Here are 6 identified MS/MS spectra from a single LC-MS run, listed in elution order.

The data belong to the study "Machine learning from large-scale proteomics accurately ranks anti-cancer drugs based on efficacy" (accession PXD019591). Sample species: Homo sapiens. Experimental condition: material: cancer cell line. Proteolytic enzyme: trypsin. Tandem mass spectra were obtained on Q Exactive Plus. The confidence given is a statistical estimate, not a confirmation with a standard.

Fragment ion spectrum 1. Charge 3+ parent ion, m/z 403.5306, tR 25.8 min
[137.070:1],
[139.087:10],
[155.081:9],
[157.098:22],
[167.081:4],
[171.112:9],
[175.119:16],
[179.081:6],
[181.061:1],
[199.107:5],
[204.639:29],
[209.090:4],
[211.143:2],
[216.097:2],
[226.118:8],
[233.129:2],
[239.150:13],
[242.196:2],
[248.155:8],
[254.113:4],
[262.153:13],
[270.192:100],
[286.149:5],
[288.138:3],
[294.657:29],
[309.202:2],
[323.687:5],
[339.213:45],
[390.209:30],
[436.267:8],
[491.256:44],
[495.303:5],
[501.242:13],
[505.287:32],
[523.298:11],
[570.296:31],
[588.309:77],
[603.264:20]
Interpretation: RLS[+79.9663]PSPTSQR - strong, 95%
Mods: phosphorylation on S3 | Calculated mass: 1207.5711 Da | Intensity explained: 71% | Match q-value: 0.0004 | Order not fixed by the main ion series: R1-L2, S3-S5, S8-Q9
Ion assignments:
171.112: int PT-CO
175.119: y1
199.107: int PT
216.097: int SQ
242.196: a2
262.153: b5-H3PO4^2
270.192: b2
286.149: y2-NH3
294.657: y5^2
339.213: b3-H3PO4
390.209: y3
436.267: b4-H3PO4
491.256: y4
523.298: b5-H3PO4
570.296: y5-H2O
588.309: y5
603.264: b5-H2O

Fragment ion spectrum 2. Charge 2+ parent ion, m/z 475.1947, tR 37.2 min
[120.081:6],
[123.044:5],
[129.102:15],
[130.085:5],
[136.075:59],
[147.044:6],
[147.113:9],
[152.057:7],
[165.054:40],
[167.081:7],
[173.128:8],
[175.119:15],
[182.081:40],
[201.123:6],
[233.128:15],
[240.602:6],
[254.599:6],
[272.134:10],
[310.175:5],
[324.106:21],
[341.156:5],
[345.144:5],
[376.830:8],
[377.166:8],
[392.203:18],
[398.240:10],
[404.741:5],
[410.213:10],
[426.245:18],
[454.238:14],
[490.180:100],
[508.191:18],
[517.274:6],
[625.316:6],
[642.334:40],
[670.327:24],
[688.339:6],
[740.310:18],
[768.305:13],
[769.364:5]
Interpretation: RS[+79.9663]PSPYY - strong, 95%
Mods: phosphorylation on S2 | Calculated mass: 948.3742 Da | Intensity explained: 50% | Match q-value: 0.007 | Order not fixed by the main ion series: R1-S2, P3-S4
Ion assignments:
136.075: Y immonium
182.081: y1
254.599: b4^2
324.106: b2
345.144: y2
410.213: b4-H3PO4
490.180: b4-H2O
508.191: b4
670.327: b6-H3PO4
740.310: a6
768.305: b6

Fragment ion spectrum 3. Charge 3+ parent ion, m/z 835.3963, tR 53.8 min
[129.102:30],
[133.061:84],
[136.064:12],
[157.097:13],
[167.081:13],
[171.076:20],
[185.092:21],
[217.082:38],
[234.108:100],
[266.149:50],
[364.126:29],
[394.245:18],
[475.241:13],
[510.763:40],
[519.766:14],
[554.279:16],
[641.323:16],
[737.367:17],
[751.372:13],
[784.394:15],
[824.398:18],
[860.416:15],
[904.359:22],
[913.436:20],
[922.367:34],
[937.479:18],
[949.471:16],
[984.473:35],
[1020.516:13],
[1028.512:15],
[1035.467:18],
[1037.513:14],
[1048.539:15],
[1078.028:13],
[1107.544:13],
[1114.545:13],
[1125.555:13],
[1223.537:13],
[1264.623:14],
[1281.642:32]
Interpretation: S[+79.9663]PVKPMDSITSPSIAELHNSVTN - very strong, 99%
Mods: phosphorylation on S1 | Calculated mass: 2503.1666 Da | Intensity explained: 71% | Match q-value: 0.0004 | Order not fixed by the main ion series: S1-V3, K4-S8, I9-S11, P12-I14, L17-V21
Ion assignments:
133.061: y1
157.097: int SP-CO
167.081: b2-H3PO4
185.092: int SP
217.082: y2-NH3
234.108: y2
266.149: b3-H3PO4
364.126: b3
394.245: b4-H3PO4
519.766: b10-H3PO4^2
641.323: y12^2
737.367: b7-H3PO4
784.394: y7
824.398: b8-H3PO4
904.359: b8-H2O
913.436: y8
922.367: b8
937.479: b9-H3PO4
984.473: y9
1037.513: b20-H3PO4^2
1125.555: b11-H3PO4
1223.537: b11
1264.623: y12-NH3
1281.642: y12

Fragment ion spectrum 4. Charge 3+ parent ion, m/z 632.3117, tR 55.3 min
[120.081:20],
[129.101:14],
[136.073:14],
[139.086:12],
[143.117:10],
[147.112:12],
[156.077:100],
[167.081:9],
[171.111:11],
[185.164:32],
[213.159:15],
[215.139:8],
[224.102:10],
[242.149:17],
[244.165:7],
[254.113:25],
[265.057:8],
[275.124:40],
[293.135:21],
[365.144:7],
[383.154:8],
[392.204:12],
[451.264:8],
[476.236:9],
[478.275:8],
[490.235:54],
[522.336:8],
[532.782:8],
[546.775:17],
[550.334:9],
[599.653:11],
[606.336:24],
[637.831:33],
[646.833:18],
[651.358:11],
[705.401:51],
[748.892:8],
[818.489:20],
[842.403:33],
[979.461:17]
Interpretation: S[+79.9663]PSELFAQHIVTIVHH - very strong, 99%
Mods: phosphorylation on S1 | Calculated mass: 1893.9138 Da | Intensity explained: 75% | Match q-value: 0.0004 | Order not fixed by the main ion series: S1-P2, S3-L5, F6-Q8, T12-I13
Ion assignments:
120.081: F immonium
156.077: y1
167.081: b2-H3PO4
185.164: int IV-CO
213.159: int IV
215.139: int TI
254.113: b3-H3PO4
265.057: b2
275.124: y2-H2O
293.135: y2
383.154: b4-H3PO4
392.204: y3
451.264: int HIVT
478.275: y8^2
490.235: b9-H3PO4^2
546.775: b10-H3PO4^2
599.653: p-H3PO4^3
606.336: y5
646.833: b12-H3PO4^2
651.358: y11^2
705.401: y6
818.489: y7
842.403: b8-H3PO4
979.461: b9-H3PO4

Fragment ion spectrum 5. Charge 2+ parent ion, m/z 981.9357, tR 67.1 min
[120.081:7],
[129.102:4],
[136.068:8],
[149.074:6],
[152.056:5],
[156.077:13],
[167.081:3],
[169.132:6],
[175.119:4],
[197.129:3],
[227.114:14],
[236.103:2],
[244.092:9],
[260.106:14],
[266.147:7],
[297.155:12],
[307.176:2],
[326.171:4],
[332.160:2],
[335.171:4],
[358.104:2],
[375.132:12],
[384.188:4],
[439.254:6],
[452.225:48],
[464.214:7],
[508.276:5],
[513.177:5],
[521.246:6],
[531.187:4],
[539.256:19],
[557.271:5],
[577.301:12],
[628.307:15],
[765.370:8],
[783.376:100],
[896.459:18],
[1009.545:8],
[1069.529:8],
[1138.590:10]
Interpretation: MQDSS[+79.9663]PVELLPFSPQAH - strong, 90%; alternatively MQDS[+79.9663]SPVELLPFSPQAH - very weak, 10%
Positional isomers that this scan does not fully resolve.
Mods: phosphorylation on S5 | Calculated mass: 1961.8594 Da | Intensity explained: 81% | Order not fixed by the main ion series: M1-Q2, S4-V7, P11-F12, P14-Q15
Ion assignments under the best match:
120.081: F immonium
156.077: y1
169.132: int PV-CO
197.129: int PV
227.114: y2
244.092: int QD
260.106: b2
297.155: int PQA
326.171: int PVE
332.160: int PFS
358.104: b3-NH3
375.132: b3
384.188: int SPQA
439.254: int PVEL
452.225: y4
521.246: y5-H2O
531.187: b5-H3PO4
539.256: y5
557.271: int PFSPQ
628.307: int PFSPQA
765.370: y7-H2O
783.376: y7
896.459: y8
1009.545: y9
1138.590: y10

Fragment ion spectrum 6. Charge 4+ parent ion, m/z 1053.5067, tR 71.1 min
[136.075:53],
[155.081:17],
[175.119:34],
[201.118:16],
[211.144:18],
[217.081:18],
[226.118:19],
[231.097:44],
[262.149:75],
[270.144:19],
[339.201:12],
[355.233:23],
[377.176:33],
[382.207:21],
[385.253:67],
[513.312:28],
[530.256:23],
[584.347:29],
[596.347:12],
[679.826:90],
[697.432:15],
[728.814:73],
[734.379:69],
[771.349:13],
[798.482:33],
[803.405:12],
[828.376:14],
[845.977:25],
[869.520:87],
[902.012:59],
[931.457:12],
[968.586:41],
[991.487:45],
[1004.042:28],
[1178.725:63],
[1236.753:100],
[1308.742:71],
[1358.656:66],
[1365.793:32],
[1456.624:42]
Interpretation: TPLQRPFLQGGLPLGNLPSSSPMDSYPGLC[+57.0215]QS[+79.9663]PFLDSR isolated at M+1 - strong, 85%; alternatively TPLQRPFLQGGLPLGN[+0.9840]LPSSSPMDSYPGLC[+57.0215]QS[+79.9663]PFLDSR - very weak, 5%
The extra dalton could be deamidation or an isotope peak.
Mods: carbamidomethylation on C30 and phosphorylation on S32 | Calculated mass: 4209.0065 Da | Intensity explained: 50% | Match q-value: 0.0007 | Order not fixed by the main ion series: T1-R5, P6-L12, P13-L17, P18-Y26, P27-S32, P33-L35
Ion assignments under the best match:
136.075: Y immonium
155.081: int PG
175.119: y1
211.144: int PL
262.149: y2
339.201: int PLQ
377.176: y3
382.207: int PLGN
596.347: b5
679.826: y12-H3PO4^2
728.814: y12^2
734.379: y6
803.405: y7-H3PO4
902.012: b17^2
931.457: y8-H3PO4
1308.742: b12
1358.656: y12-H3PO4
1456.624: y12